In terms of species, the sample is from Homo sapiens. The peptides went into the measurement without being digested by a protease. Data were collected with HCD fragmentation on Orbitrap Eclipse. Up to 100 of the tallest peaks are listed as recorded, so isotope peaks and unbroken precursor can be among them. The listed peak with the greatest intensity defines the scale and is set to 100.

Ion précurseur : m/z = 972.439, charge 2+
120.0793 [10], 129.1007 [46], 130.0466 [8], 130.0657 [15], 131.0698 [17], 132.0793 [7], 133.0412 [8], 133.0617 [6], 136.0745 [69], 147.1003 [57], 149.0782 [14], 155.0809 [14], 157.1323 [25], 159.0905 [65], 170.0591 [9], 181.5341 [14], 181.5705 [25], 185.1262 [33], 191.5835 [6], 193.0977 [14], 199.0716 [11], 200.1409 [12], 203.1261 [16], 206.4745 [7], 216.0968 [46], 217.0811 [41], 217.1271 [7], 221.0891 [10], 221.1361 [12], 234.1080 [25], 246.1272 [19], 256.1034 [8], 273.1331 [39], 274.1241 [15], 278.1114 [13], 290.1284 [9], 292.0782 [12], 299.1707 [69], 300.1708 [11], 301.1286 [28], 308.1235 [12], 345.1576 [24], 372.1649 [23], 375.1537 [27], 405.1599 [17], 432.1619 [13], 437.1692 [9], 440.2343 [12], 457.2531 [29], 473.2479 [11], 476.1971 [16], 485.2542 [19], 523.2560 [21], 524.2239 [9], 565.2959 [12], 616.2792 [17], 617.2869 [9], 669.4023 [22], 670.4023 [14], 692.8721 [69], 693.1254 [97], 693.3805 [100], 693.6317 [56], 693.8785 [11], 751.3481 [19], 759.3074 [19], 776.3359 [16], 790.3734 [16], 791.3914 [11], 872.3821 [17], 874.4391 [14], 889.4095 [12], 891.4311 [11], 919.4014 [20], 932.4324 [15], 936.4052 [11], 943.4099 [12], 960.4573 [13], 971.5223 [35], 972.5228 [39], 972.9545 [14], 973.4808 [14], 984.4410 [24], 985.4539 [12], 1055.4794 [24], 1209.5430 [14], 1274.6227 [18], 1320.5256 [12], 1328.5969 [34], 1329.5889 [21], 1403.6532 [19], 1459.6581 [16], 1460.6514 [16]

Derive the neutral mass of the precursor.
Multiplying (m/z − 1.00728) by 2 gives a neutral mass of 1942.863 Da.

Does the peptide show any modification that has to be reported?
Yes - carbamidomethylation on C6.

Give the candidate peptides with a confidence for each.
LANWMC[Carbamidomethyl]LAKWESGYNT, 0.99

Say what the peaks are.
| m/z | ion |
|---|---|
| 234.1080 | y2 |
| 984.4410 | y8 |
| 1055.4794 | y9 |
| 1328.5969 | y11 |
| 1459.6581 | y12 |
| 185.1262 | b2 |
| 299.1707 | b3 |
| 485.2542 | b4 |
| 616.2792 | b5 |
| 776.3359 | b6 |
| 889.4095 | b7 |
| 960.4573 | b8 |
| 1274.6227 | b10 |
| 1403.6532 | b11 |
| 216.0968 | y2-H2O |
| 217.0811 | y2-NH3 |
| 437.1692 | y4-NH3 |
| 759.3074 | b6-NH3 |
| 872.3821 | b7-NH3 |
| 943.4099 | b8-NH3 |
| 157.1323 | a2 |
| 457.2531 | a4 |
| 308.1235 | internal SGY |
| 345.1576 | internal C[Carbamidomethyl]LA |
| 372.1649 | internal ANW |
| 405.1599 | internal MC[Carbamidomethyl]L |
| 476.1971 | internal MC[Carbamidomethyl]LA |
| 136.0745 | immonium Y |
| 159.0905 | immonium W |
| 300.1708 | b3 M+1 |
| 617.2869 | b5 M+1 |
| 1329.5889 | y11 M+1 |
| 1460.6514 | y12 M+1 |

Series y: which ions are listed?
y2, y8, y9, y11 and y12.

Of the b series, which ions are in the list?
b2, b3, b4, b5, b6, b7, b8, b10 and b11.

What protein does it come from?
Lysozyme C (LYZ, P61626), residues 43 to 58.

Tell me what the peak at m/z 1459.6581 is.
The annotation at m/z 1459.6581 is y12, which stands for the last 12 residues (MCLAKWESGYNT), charge 1+.